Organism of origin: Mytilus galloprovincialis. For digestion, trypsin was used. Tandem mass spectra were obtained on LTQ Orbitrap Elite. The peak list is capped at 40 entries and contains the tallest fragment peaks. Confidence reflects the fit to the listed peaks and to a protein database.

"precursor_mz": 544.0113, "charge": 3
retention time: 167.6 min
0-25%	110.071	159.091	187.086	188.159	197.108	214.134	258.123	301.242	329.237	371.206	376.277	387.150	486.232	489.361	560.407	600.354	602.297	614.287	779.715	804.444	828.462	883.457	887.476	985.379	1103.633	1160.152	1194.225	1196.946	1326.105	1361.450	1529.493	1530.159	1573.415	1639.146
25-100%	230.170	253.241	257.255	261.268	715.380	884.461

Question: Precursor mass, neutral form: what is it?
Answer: From (m/z − 1.00728) × 3 we get 1629.012 Da.

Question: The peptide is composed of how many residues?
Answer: 10 residues in total.

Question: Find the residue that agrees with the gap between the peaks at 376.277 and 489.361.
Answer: The step is 113.084; leucine or isoleucine (L/I) has residue mass 113.084 and matches it.

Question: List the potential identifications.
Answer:
#1 [TMT6plex]-DEQLLITVIK[TMT6plex] [0.98]

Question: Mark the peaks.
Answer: 376.28 y1 | 489.36 y2 | 602.30 b3 | 715.38 b4 | 828.46 b5 | 230.17 whole tag

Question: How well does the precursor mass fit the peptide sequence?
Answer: Calc. m/z 544.0112, error +0.1 ppm.

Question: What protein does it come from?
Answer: Translation initiation factor 5A (MGAL_10B070807, A0A8B6BUC5), residues 133 to 142.

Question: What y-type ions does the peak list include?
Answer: y1 and y2.